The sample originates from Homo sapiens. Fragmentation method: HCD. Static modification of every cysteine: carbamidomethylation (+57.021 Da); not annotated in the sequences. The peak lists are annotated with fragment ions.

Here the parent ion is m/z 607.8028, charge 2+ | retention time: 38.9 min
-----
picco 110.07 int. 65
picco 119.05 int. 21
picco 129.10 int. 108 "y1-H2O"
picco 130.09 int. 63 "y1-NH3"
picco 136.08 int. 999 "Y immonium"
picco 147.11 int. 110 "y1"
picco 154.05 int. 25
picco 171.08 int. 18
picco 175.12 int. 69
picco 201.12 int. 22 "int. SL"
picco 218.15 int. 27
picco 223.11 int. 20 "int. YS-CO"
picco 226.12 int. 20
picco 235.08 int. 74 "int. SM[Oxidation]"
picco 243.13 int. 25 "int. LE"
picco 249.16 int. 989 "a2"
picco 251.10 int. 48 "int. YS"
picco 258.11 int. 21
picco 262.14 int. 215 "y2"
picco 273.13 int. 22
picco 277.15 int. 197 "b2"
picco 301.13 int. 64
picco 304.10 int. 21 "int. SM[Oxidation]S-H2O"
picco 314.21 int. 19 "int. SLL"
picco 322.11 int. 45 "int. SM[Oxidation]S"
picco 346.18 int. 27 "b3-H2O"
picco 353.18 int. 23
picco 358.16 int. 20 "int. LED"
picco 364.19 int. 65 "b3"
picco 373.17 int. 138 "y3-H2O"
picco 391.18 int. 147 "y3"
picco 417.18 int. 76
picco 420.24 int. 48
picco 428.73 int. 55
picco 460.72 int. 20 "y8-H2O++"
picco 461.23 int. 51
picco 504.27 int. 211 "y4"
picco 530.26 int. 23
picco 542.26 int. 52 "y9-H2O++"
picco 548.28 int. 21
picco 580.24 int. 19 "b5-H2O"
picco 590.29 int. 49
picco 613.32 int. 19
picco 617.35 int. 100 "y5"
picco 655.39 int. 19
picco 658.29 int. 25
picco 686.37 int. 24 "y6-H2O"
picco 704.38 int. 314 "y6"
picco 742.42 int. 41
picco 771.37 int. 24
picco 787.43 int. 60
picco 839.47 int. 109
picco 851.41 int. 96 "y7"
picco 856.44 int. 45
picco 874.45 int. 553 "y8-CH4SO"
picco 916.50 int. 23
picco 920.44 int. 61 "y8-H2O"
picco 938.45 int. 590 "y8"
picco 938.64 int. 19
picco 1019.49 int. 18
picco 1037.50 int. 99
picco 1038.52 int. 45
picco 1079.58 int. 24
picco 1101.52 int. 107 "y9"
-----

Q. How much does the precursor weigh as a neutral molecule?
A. The value is 1213.591 Da, the product of (m/z − 1.00728) and 2.

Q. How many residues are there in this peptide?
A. 10 residues in total.

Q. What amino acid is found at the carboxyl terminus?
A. Lysine, symbol K.

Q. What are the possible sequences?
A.
- LYSM[Oxidation]SLLEDK: 99%

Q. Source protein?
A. Retinoid-inducible serine carboxypeptidase (SCPEP1, Q9HB40), residues 216 to 225.

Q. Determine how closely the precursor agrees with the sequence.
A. Taking 607.8023 as the calculated m/z, the error equals +0.8 ppm.